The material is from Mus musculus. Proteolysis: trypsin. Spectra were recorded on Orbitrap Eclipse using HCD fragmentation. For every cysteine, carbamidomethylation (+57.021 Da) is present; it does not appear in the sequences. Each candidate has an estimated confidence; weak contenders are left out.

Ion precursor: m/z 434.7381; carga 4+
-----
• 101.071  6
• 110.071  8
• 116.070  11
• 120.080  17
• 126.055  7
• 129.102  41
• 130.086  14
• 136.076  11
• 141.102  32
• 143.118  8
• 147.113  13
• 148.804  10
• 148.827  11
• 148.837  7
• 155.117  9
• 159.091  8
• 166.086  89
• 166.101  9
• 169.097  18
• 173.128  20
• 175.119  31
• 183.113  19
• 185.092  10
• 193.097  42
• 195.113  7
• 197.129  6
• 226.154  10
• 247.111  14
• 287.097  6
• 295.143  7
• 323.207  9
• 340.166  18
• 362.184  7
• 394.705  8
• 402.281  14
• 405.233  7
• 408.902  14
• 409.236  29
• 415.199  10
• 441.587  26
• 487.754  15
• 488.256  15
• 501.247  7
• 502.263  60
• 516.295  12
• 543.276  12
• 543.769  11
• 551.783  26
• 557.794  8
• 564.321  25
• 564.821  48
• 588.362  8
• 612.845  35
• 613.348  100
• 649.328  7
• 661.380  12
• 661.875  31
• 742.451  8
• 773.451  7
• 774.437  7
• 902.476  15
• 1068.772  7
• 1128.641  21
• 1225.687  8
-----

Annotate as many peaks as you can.
159.09 immonium W; 175.12 y1; 183.11 b2-CH4SO; 247.11 b2; 402.28 y3; 408.90 y10+++; 415.20 b4; 564.32 y9++; 588.36 y4; 612.85 y10++; 661.38 y11++; 773.45 y6; 902.48 y7

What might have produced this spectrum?
VM[+15.9949]PAPPPKENAWVKR
How sure: very high, 99%

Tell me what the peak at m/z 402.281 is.
Ion: y3. m/z: 402.281. Corresponds to the last 3 residues (VKR), charge 1+.

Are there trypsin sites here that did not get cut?
2 found, after K8 and K14.

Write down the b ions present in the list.
b2 and b4.